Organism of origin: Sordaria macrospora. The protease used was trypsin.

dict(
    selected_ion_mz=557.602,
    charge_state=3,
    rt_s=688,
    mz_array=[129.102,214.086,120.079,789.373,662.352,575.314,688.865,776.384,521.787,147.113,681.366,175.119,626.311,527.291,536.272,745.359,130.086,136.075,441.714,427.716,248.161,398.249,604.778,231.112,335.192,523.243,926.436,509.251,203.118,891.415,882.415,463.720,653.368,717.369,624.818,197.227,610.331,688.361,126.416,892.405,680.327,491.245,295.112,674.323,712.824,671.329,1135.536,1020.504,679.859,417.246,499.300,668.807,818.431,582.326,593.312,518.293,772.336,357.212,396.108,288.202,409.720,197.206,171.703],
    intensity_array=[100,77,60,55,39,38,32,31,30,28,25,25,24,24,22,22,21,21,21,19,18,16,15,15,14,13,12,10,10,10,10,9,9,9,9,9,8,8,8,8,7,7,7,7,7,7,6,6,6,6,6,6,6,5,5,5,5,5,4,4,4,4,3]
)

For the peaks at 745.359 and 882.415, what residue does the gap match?
That is a gap of 137.056, so it matches histidine (H) (residue mass 137.059).

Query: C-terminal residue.
Lysine, symbol K.

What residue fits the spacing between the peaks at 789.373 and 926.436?
The interval measures 137.063 and matches histidine (H), residue mass 137.059.

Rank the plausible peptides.
RAGLEM[Oxidation]AHYYQSTK (prob. 99%)

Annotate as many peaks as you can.
- 129.102: y1-H2O
- 789.373: y6
- 147.113: y1
- 681.366: b7-CH4SO
- 626.311: y5
- 527.291: b5
- 745.359: b7
- 130.086: y1-NH3
- 136.075: immonium Y
- 441.714: b8 2+
- 248.161: y2
- 398.249: b4
- 604.778: b10 2+
- 335.192: y3
- 523.243: b9 2+
- 926.436: y7
- 882.415: b8
- 463.720: y7 2+
- 717.369: a7
- 610.331: b6-CH4SO
- 674.323: b6
- 668.807: b11 2+
- 772.336: y6-NH3

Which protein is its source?
Glucosamine 6-phosphate N-acetyltransferase (SMACR_06815, A0A8S8ZI87), residues 161 to 174.

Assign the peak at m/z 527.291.
Assignment for m/z 527.291: b5, i.e. the first 5 residues (RAGLE), charge 1+.

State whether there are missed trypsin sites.
Missed after R1; count 1.

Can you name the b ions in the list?
b4, b5, b6, b7, b8, b9, b10 and b11.